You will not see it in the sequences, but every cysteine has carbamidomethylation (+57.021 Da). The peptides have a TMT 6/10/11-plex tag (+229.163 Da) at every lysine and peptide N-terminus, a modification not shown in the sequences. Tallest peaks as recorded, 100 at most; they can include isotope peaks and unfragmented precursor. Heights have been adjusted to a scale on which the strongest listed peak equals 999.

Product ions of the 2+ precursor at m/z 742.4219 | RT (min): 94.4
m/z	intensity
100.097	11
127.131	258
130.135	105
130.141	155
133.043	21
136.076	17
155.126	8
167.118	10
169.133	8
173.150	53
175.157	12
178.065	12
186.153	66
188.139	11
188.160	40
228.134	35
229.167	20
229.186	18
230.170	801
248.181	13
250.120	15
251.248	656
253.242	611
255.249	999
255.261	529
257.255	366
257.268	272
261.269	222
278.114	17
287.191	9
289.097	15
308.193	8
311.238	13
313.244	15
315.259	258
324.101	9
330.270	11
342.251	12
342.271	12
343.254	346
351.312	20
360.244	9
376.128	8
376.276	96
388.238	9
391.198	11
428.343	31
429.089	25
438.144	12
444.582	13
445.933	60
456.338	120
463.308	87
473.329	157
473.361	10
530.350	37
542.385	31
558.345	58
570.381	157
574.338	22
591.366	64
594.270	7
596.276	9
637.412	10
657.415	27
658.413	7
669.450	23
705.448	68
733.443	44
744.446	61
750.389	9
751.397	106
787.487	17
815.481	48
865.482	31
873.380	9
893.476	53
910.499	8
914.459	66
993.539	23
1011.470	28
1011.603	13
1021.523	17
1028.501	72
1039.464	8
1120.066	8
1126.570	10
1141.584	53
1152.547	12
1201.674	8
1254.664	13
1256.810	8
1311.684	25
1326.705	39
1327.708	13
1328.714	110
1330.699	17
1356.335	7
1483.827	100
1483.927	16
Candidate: LINYCQSK, 99%
Chemical formula: C60[13C]8H112N14[15N]2O18S; Precursor error: +1.5 ppm; Share of listed intensity explained: 39%; Backbone bonds with an ion: 7 of 7; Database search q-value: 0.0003; Protein: aldose reductase (A0A3Q2FHM3); Protein positions: 196-203; Organism: Cyprinodon variegatus; Order taken from the database: none
Fragment matches:
- 376.276: y(1)
- 463.308: y(2)
- 591.366: y(3)
- 751.397: y(4)
- 914.459: y(5)
- 1028.501: y(6)
- 1141.584: y(7)
- 343.254: b(1)
- 456.338: b(2)
- 570.381: b(3)
- 733.443: b(4)
- 893.476: b(5)
- 574.338: y(3)-NH3
- 1011.470: y(6)-NH3
- 315.259: a(1)
- 428.343: a(2)
- 542.385: a(3)
- 705.448: a(4)
- 865.482: a(5)
- 1483.827: p
- 376.128: int(CQS)
- 391.198: int(INY)
- 438.144: int(NYC)
- 133.043: imm. C(cam)
- 136.076: imm. Y
- 230.170: whole tag
- 127.131: reporter
- 130.135: reporter
- 130.141: reporter
Apparently also in the isolation window: GTGIVSAPVPK (2+), giving b(2) 388.238, y(2) 473.329, b(4) 558.345, b(5) 657.415, y(4) 669.450, b(6) 744.446, b(7) 815.481, b(9) 1011.603

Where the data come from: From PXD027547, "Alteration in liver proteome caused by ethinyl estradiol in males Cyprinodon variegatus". The sample was obtained from Cyprinodon variegatus. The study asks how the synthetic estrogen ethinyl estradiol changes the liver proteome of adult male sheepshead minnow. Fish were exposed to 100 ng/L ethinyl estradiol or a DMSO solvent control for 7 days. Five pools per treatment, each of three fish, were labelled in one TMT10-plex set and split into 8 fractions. Recorded for this sample: run type: fraction series; material: liver; sex: male; TMT mix: 5 ethinyl estradiol 100 ng/L pools and 5 solvent control (DMSO) pools; time: 7 days exposure. Enzyme: trypsin. Acquisition was done on LTQ Orbitrap Elite.